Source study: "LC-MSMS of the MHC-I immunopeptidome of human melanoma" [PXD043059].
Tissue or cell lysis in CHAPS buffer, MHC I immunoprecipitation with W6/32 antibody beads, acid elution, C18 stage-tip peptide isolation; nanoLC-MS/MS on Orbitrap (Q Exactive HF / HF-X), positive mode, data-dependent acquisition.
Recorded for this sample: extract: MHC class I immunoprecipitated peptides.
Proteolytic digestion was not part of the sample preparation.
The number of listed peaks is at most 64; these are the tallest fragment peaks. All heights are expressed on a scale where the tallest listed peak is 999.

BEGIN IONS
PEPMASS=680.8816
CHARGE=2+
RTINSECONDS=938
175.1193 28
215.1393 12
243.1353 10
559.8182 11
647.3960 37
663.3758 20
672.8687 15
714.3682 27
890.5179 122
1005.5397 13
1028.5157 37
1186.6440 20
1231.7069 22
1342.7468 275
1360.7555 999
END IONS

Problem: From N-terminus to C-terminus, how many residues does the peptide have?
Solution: It has 11 residues.

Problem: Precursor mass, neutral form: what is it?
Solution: By the relation M = (m/z − 1.00728) × 2, M is 1359.749 Da.

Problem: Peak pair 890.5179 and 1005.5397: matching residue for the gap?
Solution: The gap amounts to 115.0218; the matching residue is aspartate (D) at residue mass 115.0269.

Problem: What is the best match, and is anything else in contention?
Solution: EIIDKDSKTRR
How sure: high

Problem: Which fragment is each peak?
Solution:
y1+ +R: 175.1193
y5+: 647.3960
y7+ +KD: 890.5179
y8+ +D: 1005.5397
y9++ +I: 559.8182
y10+ +I: 1231.7069
b2+ +EI: 243.1353
b6+: 714.3682
b10+: 1186.6440
a2+: 215.1393
precursor+: 1360.7555

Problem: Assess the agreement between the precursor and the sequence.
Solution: m/z (calc) = 680.8808; error = +1.2 ppm.

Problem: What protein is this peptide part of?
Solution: Mitochondrial disaggregase (CLPB, Q9H078), residues 681 to 691.

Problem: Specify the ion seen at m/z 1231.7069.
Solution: m/z 1231.7069 is y10+: the last 10 residues (IIDKDSKTRR), charge 1+.